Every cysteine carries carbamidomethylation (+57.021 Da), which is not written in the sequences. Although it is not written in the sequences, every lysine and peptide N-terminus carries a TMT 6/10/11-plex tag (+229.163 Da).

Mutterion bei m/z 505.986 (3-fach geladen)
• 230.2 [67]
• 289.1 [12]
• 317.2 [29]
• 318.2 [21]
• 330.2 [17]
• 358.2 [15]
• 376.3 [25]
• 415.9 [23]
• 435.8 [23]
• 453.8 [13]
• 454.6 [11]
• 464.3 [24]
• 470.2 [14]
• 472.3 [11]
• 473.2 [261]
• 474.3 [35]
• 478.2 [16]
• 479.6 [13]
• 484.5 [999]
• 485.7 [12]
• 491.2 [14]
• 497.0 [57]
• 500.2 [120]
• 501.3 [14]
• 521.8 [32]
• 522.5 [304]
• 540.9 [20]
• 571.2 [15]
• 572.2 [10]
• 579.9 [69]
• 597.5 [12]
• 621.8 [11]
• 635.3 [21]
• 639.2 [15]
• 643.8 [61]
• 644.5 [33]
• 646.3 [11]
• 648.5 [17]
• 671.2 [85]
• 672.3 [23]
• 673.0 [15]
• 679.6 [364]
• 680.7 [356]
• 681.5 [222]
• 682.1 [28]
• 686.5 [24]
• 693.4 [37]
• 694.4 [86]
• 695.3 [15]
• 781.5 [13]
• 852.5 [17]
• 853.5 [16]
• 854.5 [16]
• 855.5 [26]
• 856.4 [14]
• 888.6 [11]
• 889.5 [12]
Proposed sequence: QDVNKPK
Posterior probability: 90%
Other contenders: QDKNPVK - 5%
Elemental formula: C59[13C]12H121N14[15N]3O18
Explained intensity: 21%
Bond coverage: 3 of 6
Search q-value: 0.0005
Protein match: Fatty acid synthase (Fasn, P12785)
Protein positions: 1983-1989
Taxon: Rattus norvegicus
Termini: one end was not made by the enzyme
Stretches of unproven order: D2-N4, K5-P6
Assignments for the leading candidate: 376.3 y1; 415.9 y3^2; 473.2 y2 or b2; 500.2 parent-H2O^3; 522.5 y5^2 or b5^2; 579.9 y6^2; 686.5 b4

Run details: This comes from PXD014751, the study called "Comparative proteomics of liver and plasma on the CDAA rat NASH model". The sample derives from Rattus norvegicus. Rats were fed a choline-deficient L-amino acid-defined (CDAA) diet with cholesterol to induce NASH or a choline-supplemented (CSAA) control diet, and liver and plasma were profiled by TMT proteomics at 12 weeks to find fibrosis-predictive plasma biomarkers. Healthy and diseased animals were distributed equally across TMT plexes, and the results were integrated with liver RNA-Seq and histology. The sample: strain: Han Wistar (RjHan:WI); time: 12 weeks on diet; diet: CDAA and CSAA animals mixed in one TMT plex. Digestion protease: trypsin. Data were collected with CID fragmentation on Orbitrap Fusion Lumos. Fragment tolerance: 0.5 m/z.